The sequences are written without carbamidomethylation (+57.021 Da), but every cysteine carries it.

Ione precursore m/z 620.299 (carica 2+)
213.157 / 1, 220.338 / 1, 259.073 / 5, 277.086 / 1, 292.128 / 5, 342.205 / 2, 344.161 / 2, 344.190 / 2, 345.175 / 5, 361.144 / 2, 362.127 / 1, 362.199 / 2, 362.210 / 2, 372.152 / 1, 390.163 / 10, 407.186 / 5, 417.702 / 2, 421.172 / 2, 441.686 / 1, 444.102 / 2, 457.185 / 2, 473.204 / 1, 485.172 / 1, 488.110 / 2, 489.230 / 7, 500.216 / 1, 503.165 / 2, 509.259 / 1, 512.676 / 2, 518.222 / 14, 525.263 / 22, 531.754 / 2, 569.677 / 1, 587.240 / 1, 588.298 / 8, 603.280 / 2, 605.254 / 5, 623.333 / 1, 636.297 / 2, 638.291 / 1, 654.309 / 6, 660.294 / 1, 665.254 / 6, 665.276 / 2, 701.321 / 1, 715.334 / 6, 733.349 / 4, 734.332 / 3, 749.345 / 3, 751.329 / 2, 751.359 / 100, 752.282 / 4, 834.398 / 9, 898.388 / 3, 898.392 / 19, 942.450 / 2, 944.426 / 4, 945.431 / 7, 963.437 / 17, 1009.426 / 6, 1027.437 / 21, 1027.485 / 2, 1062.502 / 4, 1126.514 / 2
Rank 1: LVEM(+15.99)PEYQSK (leaning); else IVEM(+15.99)PEYQSK (doubtful)
Fragment assignments (first sequence): 213.16 (b2), 259.07 (internal-EM(+15.99)-H2O), 277.09 (internal-EM(+15.99)), 292.13 (internal-YQ), 342.21 (b3), 344.19 (y3-H2O), 345.18 (y3-NH3), 362.20 (y3), 372.15 (internal-PEY-H2O), 390.16 (internal-PEY), 421.17 (internal-EYQ), 473.20 (internal-VEM(+15.99)P), 489.23 (b4), 518.22 (internal-PEYQ), 525.26 (y4), 588.30 (parent-CH4SO++), 605.25 (internal-PEYQS), 636.30 (y5-H2O), 654.31 (y5), 715.33 (b6), 733.35 (y6-H2O), 734.33 (y6-NH3), 751.36 (y6), 834.40 (y7-CH4SO), 898.39 (y7), 942.45 (b8-CH4SO), 963.44 (y8-CH4SO), 1009.43 (y8-H2O), 1027.44 (y8), 1062.50 (y9-CH4SO), 1126.51 (y9)

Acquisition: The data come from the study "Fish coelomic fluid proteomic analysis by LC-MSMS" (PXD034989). Cleaved with trypsin. The experiment used timsTOF Pro as its mass spectrometer.